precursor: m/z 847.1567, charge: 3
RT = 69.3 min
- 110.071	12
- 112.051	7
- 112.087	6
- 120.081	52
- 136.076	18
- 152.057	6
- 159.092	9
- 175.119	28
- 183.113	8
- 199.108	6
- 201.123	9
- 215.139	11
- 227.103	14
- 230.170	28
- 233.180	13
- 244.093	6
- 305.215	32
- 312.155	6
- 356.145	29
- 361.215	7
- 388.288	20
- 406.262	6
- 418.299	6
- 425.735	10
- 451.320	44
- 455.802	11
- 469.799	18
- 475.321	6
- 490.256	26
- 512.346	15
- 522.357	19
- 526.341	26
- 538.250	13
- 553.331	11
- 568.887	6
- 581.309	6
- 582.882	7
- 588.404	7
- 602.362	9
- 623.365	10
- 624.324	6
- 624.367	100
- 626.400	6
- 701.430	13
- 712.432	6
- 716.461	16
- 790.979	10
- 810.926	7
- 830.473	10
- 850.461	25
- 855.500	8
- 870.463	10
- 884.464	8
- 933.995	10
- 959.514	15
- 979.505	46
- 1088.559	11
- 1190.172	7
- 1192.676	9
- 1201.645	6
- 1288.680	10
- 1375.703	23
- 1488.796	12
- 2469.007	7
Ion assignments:
112.09: immonium R-NH3
175.12: y1
305.22: whole tag
469.80: b3(2+)
526.34: b4(2+)
582.88: b5(2+)
602.36: y5
626.40: b6(2+)
701.43: y6
790.98: b9(2+)
830.47: y7
855.50: b10(2+)
959.51: y8
1088.56: y9
1201.65: y10
1288.68: y11
1375.70: y12
1488.80: y13
Best hit: (tmtpro)-K(tmtpro)NSLISSLEEEVSILNR
Reliability: near certain
Alternatives: none close
Elemental formula: C98[13C]14H193N25[15N]4O36 | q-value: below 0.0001 | From protein: Nuclear mitotic apparatus protein 1 (NUMA1, Q14980) | Protein positions: 1223-1239 | Species: Homo sapiens | Stretches of unproven order: K1-S3, S13-N16

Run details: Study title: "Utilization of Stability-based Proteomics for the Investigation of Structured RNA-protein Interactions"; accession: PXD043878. The sample was sourced from Homo sapiens. Recorded for this sample: strain: LNCaP; material: nuclear lysate. Proteolysis: trypsin. Tandem mass spectra were obtained on Orbitrap Exploris 480 by means of HCD fragmentation.